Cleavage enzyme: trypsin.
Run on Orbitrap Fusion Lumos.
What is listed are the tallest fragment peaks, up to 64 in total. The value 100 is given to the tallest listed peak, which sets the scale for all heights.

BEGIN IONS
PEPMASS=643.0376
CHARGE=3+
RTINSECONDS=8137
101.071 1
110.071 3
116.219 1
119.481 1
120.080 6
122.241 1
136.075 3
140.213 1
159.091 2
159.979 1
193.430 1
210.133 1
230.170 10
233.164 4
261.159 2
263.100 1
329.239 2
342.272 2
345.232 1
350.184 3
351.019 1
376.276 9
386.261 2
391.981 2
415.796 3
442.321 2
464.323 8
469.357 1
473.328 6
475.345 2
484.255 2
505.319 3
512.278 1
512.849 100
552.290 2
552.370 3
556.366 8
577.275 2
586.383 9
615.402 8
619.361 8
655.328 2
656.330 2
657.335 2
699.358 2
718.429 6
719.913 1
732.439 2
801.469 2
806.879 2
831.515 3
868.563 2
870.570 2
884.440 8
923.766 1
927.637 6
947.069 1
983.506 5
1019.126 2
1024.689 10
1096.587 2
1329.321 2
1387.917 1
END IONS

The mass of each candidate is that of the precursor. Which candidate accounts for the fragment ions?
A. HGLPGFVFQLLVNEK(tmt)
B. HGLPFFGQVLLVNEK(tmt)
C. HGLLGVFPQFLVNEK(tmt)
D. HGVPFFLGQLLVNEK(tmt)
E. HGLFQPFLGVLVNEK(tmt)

(B)
The b and y ions that match come to 7 for A, 11 for B, 6 for C, 7 for D and 6 for E.

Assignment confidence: confident, 99%
Fragment annotation: 101.071 imm. Q; 110.071 imm. H; 120.080 imm. F; 230.170 intact tag; 350.184 b6^2; 376.276 y1; 505.319 y2; 552.290 b5; 577.275 int PFFGQ; 619.361 y3; 699.358 b6; 718.429 y4; 801.469 y12-H2O^2; 831.515 y5; 884.440 b8; 983.506 b9; 1096.587 b10